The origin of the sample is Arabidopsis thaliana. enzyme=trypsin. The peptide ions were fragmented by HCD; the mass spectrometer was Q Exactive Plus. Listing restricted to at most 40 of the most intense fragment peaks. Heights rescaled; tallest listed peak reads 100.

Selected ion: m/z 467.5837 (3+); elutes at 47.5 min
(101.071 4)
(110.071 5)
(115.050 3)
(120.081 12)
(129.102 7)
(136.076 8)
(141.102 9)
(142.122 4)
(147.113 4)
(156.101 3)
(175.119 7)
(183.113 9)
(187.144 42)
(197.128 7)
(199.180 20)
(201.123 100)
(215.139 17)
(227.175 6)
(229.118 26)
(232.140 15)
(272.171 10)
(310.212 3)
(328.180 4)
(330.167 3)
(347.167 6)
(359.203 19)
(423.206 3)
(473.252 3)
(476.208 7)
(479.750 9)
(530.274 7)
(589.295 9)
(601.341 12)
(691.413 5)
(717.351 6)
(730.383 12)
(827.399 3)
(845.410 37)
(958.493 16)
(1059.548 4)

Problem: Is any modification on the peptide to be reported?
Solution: Yes, the peptide carries a diglycine remnant of ubiquitin on K8.

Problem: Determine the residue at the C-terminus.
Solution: The residue is arginine (R).

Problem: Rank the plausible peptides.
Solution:
  DLLTLDEK(+114.04)SPR, high

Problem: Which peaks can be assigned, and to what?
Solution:
201.123 → a(2)
187.144 → internal LT-CO
845.410 → y(6)
229.118 → b(2)
199.180 → internal LL-CO
359.203 → y(3)
215.139 → internal LT
958.493 → y(7)
730.383 → y(5)
601.341 → y(4)
272.171 → y(2)
479.750 → y(7) 2+
530.274 → y(8) 2+
197.128 → internal LT-H2O
175.119 → y(1)
227.175 → internal LL
1059.548 → y(8)
423.206 → y(6) 2+
827.399 → y(6)-H2O
330.167 → internal TLD

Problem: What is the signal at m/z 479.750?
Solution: The identity of the m/z 479.750 peak is y(7) 2+: the last 7 residues (LDEKSPR), charge 2+.

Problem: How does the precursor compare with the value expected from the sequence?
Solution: m/z calculated: 467.5842. Resulting error: -1.0 ppm.